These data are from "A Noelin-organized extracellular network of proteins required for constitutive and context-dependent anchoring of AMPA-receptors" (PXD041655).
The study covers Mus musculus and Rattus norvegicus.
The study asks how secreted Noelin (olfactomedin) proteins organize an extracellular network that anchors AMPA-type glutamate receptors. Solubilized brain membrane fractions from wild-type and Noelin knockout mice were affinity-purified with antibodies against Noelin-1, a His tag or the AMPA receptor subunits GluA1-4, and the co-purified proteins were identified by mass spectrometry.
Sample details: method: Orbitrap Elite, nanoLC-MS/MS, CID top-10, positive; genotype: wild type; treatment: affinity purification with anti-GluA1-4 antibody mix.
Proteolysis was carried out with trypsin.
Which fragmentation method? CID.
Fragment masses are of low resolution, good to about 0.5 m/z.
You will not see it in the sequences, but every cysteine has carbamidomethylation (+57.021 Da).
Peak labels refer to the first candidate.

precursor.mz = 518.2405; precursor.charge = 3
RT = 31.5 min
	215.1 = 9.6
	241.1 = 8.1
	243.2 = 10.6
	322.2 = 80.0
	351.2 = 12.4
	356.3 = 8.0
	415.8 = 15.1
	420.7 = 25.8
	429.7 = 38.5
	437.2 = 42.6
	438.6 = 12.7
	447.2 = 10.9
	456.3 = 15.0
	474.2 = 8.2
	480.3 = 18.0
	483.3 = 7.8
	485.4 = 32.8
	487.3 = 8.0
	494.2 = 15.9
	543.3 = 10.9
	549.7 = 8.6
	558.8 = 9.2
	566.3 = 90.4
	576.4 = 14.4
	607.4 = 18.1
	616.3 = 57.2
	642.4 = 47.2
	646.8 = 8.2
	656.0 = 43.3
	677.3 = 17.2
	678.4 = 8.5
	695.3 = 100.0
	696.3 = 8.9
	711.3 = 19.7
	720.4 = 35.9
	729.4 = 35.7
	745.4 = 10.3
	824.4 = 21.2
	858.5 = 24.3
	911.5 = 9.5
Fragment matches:
y2 +FR: 322.2
y3 +D: 437.2
y4 +E: 566.3
y5 +E: 695.3
y6 +E: 824.4
y7 +S: 911.5
y7(2+): 456.3
y11(2+): 656.0
y12(2+) +E: 720.4
b2 +IE: 243.2
b5 +KGD: 543.3
b6 +V: 642.4
b7 +S: 729.4
b8 +E: 858.5
b8(2+): 429.7
b9(2+) +E: 494.2
b10(2+) +E: 558.8
b11(2+) +D: 616.3
y5-H2O: 677.3
y7-H2O(2+): 447.2
b7-H2O(2+): 356.3
b8-H2O(2+): 420.7
b9-H2O(2+): 485.4
b11-H2O(2+): 607.4
a2 or b4(2+): 215.1
y12-H2O(2+) or b7-H2O: 711.3
y5-H2O isotope: 678.4
y5 isotope: 696.3
Rank 1: IEKGDVSEEEDFR
Reliability: 99%
Theoretical neutral mass: 1551.7053 Da
Precursor error: -3.6 ppm
Explained intensity: 87%
Backbone bonds with an ion: 9 of 12
Precursor neutral mass: 1551.700 Da
Stretches of unproven order: K3-D5, F12-R13